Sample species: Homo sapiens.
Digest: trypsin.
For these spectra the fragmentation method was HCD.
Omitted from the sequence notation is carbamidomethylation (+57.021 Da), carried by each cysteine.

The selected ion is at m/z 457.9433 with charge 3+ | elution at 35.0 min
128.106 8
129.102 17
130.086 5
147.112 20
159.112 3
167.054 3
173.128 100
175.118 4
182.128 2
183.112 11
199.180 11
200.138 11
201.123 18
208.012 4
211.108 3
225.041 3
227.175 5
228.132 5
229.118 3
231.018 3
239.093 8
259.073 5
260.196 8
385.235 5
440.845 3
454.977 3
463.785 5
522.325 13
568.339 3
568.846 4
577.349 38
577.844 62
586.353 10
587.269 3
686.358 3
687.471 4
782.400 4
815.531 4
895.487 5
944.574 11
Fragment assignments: 147.112 y1 | 260.196 y2 | 687.471 y6 | 815.531 y7 | 944.574 y8 | 522.325 y9++ | 586.353 y10++ | 201.123 b2 | 129.102 y1-H2O | 130.086 y1-NH3 | 463.785 y8-H2O++ | 577.349 y10-H2O++ | 577.844 y10-NH3++ | 183.112 b2-H2O | 173.128 a2 | 199.180 internal LI-CO | 200.138 internal VQ-CO | 211.108 internal VE-H2O | 227.175 internal LI | 228.132 internal VQ | 229.118 internal VE
Best candidate: TVQVEQSKVLIK
Posterior probability: 99%
PTMs: none | Formula: C61H110N16O19 | Theoretical neutral mass: 1370.8133 Da | Mass error: -3.8 ppm | Intensity explained: 83% | Backbone bonds with an ion: 7 of 11 | Species: Homo sapiens | Measured neutral mass: 1370.808 Da